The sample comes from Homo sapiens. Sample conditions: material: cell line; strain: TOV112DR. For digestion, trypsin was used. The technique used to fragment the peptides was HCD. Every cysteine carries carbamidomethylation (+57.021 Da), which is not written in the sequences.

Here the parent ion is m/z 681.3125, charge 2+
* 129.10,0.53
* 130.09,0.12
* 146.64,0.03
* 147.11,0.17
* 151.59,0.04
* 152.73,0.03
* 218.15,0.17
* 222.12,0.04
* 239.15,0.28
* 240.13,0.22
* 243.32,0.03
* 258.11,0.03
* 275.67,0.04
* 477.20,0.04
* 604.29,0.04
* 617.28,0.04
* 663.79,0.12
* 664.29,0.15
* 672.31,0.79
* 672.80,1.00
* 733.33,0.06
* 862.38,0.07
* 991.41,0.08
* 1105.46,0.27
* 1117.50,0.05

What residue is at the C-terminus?
It is lysine (K).

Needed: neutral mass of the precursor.
Taking the proton mass 1.00728 off the m/z and then multiplying by 2 gives 1360.610 Da.

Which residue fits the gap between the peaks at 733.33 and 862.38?
Subtraction gives 129.05, which matches the residue mass of glutamate (E) (129.04).

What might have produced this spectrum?
QKNEEEEQEAK (confidence 99%)

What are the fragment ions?
129.10 (y(1)-H2O) | 130.09 (y(1)-NH3) | 147.11 (y(1)) | 218.15 (y(2)) | 239.15 (b(2)-H2O) | 240.13 (b(2)-NH3) | 258.11 (internal-EQ) | 604.29 (y(5)) | 617.28 (y(10)++) | 672.31 (precursor-H2O++) | 672.80 (precursor-NH3++) | 733.33 (y(6)) | 862.38 (y(7)) | 991.41 (y(8)) | 1105.46 (y(9))